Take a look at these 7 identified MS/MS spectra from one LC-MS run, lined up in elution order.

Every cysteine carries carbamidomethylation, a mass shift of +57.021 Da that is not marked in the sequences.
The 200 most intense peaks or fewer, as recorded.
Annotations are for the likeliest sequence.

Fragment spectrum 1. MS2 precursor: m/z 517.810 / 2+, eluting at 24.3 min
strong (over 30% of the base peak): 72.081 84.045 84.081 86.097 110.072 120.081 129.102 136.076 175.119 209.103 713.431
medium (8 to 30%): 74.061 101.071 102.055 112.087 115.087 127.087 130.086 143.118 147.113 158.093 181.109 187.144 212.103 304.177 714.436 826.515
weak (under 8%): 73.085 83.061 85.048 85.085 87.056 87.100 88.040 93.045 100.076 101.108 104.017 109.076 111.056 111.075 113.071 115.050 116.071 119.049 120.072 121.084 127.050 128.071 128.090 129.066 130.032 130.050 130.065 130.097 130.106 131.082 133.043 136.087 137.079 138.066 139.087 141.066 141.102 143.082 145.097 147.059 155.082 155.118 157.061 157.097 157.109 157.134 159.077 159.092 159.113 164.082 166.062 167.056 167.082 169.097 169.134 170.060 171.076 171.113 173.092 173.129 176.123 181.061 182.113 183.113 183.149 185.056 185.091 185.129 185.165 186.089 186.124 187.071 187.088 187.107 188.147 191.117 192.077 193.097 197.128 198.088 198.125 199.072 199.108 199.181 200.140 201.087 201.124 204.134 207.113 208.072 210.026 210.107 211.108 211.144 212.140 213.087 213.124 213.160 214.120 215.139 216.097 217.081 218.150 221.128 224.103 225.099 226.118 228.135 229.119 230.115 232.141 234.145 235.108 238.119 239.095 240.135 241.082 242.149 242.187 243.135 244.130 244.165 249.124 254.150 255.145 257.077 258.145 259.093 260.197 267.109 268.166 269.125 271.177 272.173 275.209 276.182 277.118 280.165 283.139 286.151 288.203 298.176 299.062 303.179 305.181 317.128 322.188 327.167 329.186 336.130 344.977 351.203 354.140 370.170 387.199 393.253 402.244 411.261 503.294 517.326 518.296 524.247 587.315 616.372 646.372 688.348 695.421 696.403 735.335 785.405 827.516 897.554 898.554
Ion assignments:
immonium L/I: 86.097
immonium H: 110.072
b(2): 209.103
y(1): 175.119
y(7): 713.431
b(3)-18: 304.177
a(2): 181.109
y(1)-17: 158.093
y(8): 826.515
y(7) M+1: 714.436
immonium R-17: 112.087
b(3): 322.188
y(9): 897.554
immonium L/I M+1: 87.100
b(3)-18 M+1: 305.181
internal PIS: 298.176
b(2) M+1: 210.107
y(8) M+1: 827.516
immonium H M+1: 111.075
y(9) M+1: 898.554
y(5): 503.294
y(7)-17: 696.403
internal PIS-18: 280.165
y(1)-18: 157.109
y(3)-17: 286.151
internal IPIS: 411.261
y(2): 232.141
y(1) M+1: 176.123
y(6): 616.372
y(3): 303.179
internal LAG: 242.149
b(8)^2: 402.244
y(7)-18: 695.421
a(2) M+1: 182.113
Candidate: HAIPISLAGR
Assignment confidence: high
Close rivals: none found
PTMs: none | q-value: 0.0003

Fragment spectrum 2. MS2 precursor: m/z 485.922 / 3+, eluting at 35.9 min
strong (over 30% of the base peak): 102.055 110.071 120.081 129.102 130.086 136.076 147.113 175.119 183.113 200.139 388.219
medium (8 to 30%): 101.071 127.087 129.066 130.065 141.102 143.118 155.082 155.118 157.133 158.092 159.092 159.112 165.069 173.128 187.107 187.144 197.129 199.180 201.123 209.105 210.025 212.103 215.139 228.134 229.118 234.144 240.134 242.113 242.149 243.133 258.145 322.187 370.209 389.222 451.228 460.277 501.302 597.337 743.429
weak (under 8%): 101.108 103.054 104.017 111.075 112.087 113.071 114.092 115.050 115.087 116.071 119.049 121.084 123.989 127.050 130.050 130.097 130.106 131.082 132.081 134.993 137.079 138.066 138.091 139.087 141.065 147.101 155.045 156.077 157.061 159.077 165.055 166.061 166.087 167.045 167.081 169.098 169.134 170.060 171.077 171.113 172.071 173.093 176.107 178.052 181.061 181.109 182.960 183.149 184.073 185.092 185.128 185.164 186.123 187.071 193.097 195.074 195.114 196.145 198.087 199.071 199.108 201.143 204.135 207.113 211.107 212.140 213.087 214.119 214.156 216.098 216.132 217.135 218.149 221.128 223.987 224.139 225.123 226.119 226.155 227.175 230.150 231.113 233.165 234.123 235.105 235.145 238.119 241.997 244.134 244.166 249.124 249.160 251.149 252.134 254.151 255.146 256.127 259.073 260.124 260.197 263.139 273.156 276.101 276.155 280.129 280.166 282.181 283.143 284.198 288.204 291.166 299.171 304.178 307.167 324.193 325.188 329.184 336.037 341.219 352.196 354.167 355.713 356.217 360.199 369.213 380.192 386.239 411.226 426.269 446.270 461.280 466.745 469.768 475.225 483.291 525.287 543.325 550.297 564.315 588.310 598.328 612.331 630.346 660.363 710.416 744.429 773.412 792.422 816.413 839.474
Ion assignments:
y(1)-18: 129.102
immonium H: 110.071
y(1): 147.113
y(1)-17: 130.086
immonium E: 102.055
immonium Q: 101.071
y(2)-18: 258.145
y(4): 460.277
b(2)-64: 212.103
y(5): 597.337
b(2): 276.101
y(2): 276.155
y(5)^2: 299.171
b(3)-64: 325.188
y(7)-18^2: 411.226
y(6): 710.416
y(9)-18^2: 525.287
immonium H M+1: 111.075
y(8)^2: 469.768
y(6)^2: 355.713
immonium K: 101.108
b(2)-17: 259.073
y(4) M+1: 461.280
Candidate: M(+15.99)QLEVELHALEK
Assignment confidence: fairly high
Close rivals: none found
PTMs: oxidation on M1 | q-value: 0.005

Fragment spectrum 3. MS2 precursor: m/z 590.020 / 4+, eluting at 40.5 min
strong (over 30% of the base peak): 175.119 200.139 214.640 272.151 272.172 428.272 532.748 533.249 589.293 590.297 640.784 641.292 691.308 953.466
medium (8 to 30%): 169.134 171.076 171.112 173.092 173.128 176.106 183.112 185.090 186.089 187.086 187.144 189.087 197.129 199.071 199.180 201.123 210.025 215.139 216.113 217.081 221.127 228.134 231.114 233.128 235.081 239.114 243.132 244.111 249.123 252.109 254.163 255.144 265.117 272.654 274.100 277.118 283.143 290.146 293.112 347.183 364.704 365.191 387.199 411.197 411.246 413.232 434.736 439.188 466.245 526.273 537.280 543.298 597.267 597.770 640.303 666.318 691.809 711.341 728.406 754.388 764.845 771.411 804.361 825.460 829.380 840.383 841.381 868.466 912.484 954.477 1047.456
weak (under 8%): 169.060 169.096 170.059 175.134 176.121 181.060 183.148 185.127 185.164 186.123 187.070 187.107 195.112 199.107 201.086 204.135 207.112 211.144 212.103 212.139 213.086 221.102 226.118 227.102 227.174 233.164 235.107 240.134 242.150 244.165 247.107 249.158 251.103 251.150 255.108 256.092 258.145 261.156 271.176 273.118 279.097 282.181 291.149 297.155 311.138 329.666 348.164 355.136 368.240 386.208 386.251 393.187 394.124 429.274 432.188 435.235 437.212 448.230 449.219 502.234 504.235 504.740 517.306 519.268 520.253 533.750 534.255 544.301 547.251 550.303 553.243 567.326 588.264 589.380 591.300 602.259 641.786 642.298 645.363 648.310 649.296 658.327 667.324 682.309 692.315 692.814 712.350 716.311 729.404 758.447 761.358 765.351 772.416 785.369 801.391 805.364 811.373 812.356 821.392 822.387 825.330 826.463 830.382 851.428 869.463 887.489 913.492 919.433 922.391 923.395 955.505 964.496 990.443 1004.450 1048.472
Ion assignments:
y(1): 175.119
a(2): 200.139
y(8)^2: 532.748
y(3): 428.272
y(10)^2: 640.784
y(10)^2 M+1: 641.292
y(2): 272.172
y(11)^2: 691.308
y(8)^2 M+1: 533.249
y(3)^2: 214.640
y(4)^2: 272.151
internal TS: 189.087
y(6)-17: 804.361
b(6): 666.318
y(11)^2 M+1: 691.809
b(2): 228.134
internal FT: 249.123
internal TS-18: 171.076
b(3): 365.191
b(7): 829.380
y(4): 543.298
internal NH: 252.109
internal SE: 217.081
y(4)-17: 526.273
internal YF-28: 283.143
internal EY-28: 265.117
y(2)-17: 255.144
y(6)^2: 411.197
y(4)^2 M+1: 272.654
y(9)^2: 597.267
internal HT: 239.114
internal TA: 173.092
internal EY: 293.112
internal SEG: 274.100
internal SE-18: 199.071
b(4): 466.245
y(3)-17: 411.246
internal FT-18: 231.114
y(12)^2: 764.845
y(9)^2 M+1: 597.770
y(8)-17: 1047.456
b(5): 537.280
internal FT-28: 221.127
b(3)-18: 347.183
b(7) M+1: 830.382
y(7)^2: 504.235
y(9)-18^2: 588.264
y(11)^2 M+2: 692.315
y(3) M+1: 429.274
y(6)-17 M+1: 805.364
b(6) M+1: 667.324
b(7)-18: 811.373
b(6)-18: 648.310
b(6)-17: 649.296
y(6): 821.392
b(3)-17: 348.164
b(4)-18: 448.230
y(8)^2 M+2: 533.750
b(5)-18: 519.268
internal HT-18: 221.102
y(8)^2 M+3: 534.255
internal YF: 311.138
y(7)^2 M+1: 504.740
y(1) M+1: 176.121
y(12)^2 M+1: 765.351
y(11)-18^2: 682.309
y(5): 658.327
y(5)^2: 329.666
internal YD-28: 251.103
b(7)-17: 812.356
internal SEG-18: 256.092
internal AE: 201.086
internal YDD: 394.124
y(7)-17: 990.443
y(11)^2 M+3: 692.814
a(7): 801.391
internal EG: 187.070
y(4) M+1: 544.301
internal YD: 279.097
b(4)-17: 449.219
b(5)-17: 520.253
internal EG-18: 169.060
Candidate: LNHTAEYFTSEGWYDDRPR
Assignment confidence: high
Close rivals: none found
PTMs: none | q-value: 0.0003

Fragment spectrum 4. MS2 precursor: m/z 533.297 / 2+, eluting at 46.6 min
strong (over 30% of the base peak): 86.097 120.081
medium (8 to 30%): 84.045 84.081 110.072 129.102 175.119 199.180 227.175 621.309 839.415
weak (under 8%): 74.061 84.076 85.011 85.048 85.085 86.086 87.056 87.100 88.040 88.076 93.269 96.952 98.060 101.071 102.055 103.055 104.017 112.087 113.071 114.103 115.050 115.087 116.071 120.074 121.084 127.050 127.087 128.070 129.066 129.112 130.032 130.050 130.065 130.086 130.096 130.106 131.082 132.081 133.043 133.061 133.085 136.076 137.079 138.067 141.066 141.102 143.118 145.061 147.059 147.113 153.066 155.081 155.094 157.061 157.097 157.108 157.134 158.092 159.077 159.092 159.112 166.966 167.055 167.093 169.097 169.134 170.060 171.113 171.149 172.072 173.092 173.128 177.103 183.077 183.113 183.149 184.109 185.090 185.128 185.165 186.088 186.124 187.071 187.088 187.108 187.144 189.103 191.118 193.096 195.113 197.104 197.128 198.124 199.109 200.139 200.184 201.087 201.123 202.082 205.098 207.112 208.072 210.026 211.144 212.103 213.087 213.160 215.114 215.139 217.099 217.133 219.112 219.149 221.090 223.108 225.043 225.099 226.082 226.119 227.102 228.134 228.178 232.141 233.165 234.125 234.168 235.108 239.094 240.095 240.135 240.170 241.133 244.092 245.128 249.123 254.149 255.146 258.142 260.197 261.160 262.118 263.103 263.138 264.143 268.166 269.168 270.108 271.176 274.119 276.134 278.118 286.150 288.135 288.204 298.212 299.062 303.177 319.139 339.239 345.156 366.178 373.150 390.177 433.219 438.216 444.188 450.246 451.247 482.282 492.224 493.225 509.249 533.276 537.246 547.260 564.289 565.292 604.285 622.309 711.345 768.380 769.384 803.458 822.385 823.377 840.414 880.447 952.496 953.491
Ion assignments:
immonium L/I: 86.097
immonium F: 120.081
a(2): 199.180
b(2): 227.175
y(8): 839.415
y(1): 175.119
y(6): 621.309
y(7): 768.380
y(8) M+1: 840.414
immonium L/I M+1: 87.100
internal AF-28: 191.118
immonium F M+1: 121.084
immonium N: 87.056
y(1)-17: 158.092
internal FGN: 319.139
immonium R-17: 112.087
a(2) M+1: 200.184
internal LA-28: 157.134
y(6) M+1: 622.309
y(7) M+1: 769.384
internal AF: 219.112
internal LA: 185.128
internal AG-28: 101.071
y(3): 303.177
b(3): 298.212
y(2): 232.141
y(4): 450.246
y(9): 952.496
y(3)-17: 286.150
y(2)-17: 215.114
b(2) M+1: 228.178
internal AFGN: 390.177
y(5): 564.289
internal GN: 172.072
y(8)-17: 822.385
y(1)-18: 157.108
internal FG-28: 177.103
internal AG: 129.066
internal AFG: 276.134
internal FG: 205.098
y(9) M+1: 953.491
y(5)-17: 547.260
y(6)-17: 604.285
immonium R: 129.112
internal NF: 262.118
y(4)-17: 433.219
y(5) M+1: 565.292
y(4) M+1: 451.247
internal NF-28: 234.125
Candidate: LLAFGNFAGR
Assignment confidence: high
Close rivals: none found
PTMs: none | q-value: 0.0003

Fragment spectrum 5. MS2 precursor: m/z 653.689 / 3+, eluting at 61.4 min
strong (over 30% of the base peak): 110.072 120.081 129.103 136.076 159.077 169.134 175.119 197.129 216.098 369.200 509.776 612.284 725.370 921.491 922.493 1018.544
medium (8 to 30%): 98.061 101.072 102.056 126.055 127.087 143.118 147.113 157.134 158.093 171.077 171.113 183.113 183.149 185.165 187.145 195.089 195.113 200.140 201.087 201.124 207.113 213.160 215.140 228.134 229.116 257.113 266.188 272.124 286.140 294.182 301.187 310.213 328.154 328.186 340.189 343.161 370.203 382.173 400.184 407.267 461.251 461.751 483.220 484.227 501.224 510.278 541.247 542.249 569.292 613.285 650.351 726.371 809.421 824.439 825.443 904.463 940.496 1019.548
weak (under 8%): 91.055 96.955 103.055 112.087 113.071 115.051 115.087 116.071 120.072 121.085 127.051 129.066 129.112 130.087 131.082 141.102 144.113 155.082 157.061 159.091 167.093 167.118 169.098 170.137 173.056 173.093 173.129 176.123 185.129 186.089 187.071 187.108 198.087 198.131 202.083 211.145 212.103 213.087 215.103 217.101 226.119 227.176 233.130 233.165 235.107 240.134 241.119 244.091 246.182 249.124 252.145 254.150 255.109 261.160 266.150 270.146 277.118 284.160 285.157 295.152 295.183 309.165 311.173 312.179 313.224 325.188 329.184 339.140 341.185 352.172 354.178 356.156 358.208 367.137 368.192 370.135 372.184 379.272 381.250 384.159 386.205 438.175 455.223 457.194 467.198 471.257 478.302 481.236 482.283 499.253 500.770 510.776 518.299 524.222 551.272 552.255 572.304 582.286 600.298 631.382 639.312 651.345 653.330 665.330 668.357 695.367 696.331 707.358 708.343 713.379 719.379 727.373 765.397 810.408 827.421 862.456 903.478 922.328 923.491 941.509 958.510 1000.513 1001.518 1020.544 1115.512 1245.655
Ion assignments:
y(3): 369.200
y(1): 175.119
b(3): 216.098
b(2): 159.077
immonium H: 110.072
internal GGL: 228.134
b(6)-18: 483.220
a(4): 301.187
y(1)-17: 158.093
y(3) M+1: 370.203
internal LGD: 286.140
b(10)-18: 809.421
internal GDV: 272.124
b(6): 501.224
b(6)-18 M+1: 484.227
internal GLGD: 343.161
internal DVL: 328.186
y(10)-18: 1001.518
a(2): 131.082
b(4): 329.184
y(3)-17: 352.172
b(7): 600.298
y(1) M+1: 176.123
b(7)-18: 582.286
immonium R-17: 112.087
b(5)-18: 368.192
internal GGLG: 285.157
b(3) M+1: 217.101
b(10): 827.421
y(2): 312.179
b(5): 386.205
b(3)-18: 198.087
b(4)-18: 311.173
a(7): 572.304
b(8)-18: 695.367
b(8): 713.379
y(2)-17: 295.152
internal PPA: 266.150
internal GGLP: 325.188
a(5): 358.208
immonium R: 129.112
Candidate: TGGLGDVLGGLPPALSANGHR
Assignment confidence: fairly high
Close rivals: none found
PTMs: none | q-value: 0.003

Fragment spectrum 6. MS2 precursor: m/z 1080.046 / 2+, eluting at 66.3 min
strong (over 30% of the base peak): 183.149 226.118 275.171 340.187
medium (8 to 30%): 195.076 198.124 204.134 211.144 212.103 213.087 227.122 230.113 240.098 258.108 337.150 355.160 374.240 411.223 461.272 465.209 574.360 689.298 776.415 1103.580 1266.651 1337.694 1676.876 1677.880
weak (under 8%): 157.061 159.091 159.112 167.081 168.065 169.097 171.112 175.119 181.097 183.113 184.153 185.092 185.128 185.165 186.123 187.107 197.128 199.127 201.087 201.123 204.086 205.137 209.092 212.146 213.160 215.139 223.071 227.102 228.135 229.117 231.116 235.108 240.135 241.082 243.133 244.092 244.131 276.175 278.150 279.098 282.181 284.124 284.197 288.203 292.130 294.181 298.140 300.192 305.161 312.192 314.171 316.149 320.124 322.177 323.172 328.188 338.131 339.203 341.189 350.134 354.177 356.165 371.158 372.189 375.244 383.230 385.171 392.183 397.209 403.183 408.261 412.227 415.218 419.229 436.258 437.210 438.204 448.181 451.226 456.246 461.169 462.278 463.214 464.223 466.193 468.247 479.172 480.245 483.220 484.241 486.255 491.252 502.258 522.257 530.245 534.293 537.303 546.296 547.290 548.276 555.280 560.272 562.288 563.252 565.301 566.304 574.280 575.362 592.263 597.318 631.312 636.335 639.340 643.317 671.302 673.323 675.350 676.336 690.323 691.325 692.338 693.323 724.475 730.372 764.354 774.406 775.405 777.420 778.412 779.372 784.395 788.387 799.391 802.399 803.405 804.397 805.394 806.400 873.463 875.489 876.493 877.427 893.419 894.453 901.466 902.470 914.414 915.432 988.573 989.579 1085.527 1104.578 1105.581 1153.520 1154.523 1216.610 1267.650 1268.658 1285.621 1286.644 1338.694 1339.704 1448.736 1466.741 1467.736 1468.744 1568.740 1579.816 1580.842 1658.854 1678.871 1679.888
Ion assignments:
y(3): 275.171
internal PLE: 340.187
y(8): 776.415
y(2): 204.134
internal PLEA: 411.223
b(2)-18: 240.098
y(5): 461.272
a(2): 230.113
b(2): 258.108
y(16): 1676.876
y(6): 574.360
b(3): 355.160
y(16) M+1: 1677.880
y(4): 374.240
b(3)-18: 337.150
b(4)-18: 465.209
y(13): 1337.694
y(12): 1266.651
y(9): 875.489
internal PQPL: 436.258
y(14): 1466.741
b(4)-17: 466.193
y(10): 988.573
y(8) M+1: 777.420
y(16) M+2: 1678.871
internal PQPLE: 565.301
b(2)-17: 241.082
y(12) M+1: 1267.650
internal AYD: 350.134
y(13) M+1: 1338.694
internal PLE M+1: 341.189
y(2)-17: 187.107
y(2)-18: 186.123
y(14) M+1: 1467.736
internal PLEA M+1: 412.227
internal LEA: 314.171
y(10) M+1: 989.579
internal YDL: 392.183
internal PQPLEA: 636.335
b(10)-18: 1153.520
internal PQP: 323.172
b(3)-17: 338.131
internal DLV: 328.188
y(9) M+1: 876.493
y(5) M+1: 462.278
y(3) M+1: 276.175
internal SDL: 316.149
internal SDL-18: 298.140
internal DLVS: 415.218
internal LVS-18: 282.181
y(14) M+2: 1468.744
internal SDLS: 403.183
b(4): 483.220
y(17)-17^2: 894.453
y(13) M+2: 1339.704
internal YDLV: 491.252
internal QPLE: 468.247
y(6) M+1: 575.362
b(10)-18 M+1: 1154.523
internal QPL: 339.203
b(6)-17: 676.336
y(2) M+1: 205.137
internal PQPLE M+1: 566.304
y(12) M+2: 1268.658
b(3) M+1: 356.165
a(2) M+1: 231.116
y(15): 1579.816
internal PLE-18: 322.177
y(14)-18: 1448.736
y(4) M+1: 375.244
b(6)-18: 675.350
y(16) M+3: 1679.888
y(16)-18: 1658.854
internal LVS: 300.192
internal VAG: 228.135
Candidate: QEPQPLEAYDLVSDLSVAGK
Assignment confidence: high
Close rivals: none found
PTMs: none | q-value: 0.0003

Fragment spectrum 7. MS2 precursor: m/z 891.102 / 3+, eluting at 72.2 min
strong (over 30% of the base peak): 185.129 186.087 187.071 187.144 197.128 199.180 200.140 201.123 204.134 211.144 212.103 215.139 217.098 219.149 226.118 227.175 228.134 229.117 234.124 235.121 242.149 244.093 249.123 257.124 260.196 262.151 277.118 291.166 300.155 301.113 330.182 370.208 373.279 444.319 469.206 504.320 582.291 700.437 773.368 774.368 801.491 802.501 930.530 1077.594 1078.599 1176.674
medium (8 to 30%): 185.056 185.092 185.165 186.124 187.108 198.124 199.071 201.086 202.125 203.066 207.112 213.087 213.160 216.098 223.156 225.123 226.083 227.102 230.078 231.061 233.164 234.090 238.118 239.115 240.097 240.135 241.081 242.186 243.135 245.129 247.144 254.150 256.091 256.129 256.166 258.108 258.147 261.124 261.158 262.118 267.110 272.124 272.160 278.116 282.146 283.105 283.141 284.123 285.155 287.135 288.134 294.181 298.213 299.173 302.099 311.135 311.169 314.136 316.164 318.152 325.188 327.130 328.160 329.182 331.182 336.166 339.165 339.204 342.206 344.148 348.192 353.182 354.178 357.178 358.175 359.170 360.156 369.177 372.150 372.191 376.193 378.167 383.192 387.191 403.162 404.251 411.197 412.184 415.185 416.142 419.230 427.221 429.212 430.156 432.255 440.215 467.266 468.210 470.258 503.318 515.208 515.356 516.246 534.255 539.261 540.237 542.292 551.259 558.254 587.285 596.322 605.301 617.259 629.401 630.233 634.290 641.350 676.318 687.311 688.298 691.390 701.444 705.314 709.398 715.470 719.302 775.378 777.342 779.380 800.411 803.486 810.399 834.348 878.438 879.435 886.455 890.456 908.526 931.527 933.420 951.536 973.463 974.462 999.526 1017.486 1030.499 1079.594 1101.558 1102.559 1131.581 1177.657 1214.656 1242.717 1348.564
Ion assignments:
y(10): 1077.594
b(3)-18: 330.182
y(2): 260.196
y(10) M+1: 1078.599
y(8): 801.491
b(2)-18: 217.098
y(3): 373.279
y(3)^2: 187.144
y(4): 444.319
y(11): 1176.674
y(7): 700.437
y(9): 930.530
y(8) M+1: 802.501
y(6): 629.401
y(9) M+1: 931.527
a(2): 207.112
y(5): 515.356
b(5): 534.255
y(10) M+2: 1079.594
b(3): 348.192
b(6)-18: 587.285
b(14): 1348.564
b(4): 419.230
y(7)-17^2: 342.206
b(9): 834.348
b(8): 777.342
b(10): 933.420
y(23)^3: 775.378
b(6): 605.301
y(2)-18: 242.186
b(5)-18: 516.246
y(7) M+1: 701.444
b(3)-18 M+1: 331.182
Candidate: FSLADAGDGVDDANFVFETANAAILK
Assignment confidence: high
Close rivals: none found
PTMs: none | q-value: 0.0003

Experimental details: The proteins had been digested by trypsin. Fragmentation by HCD.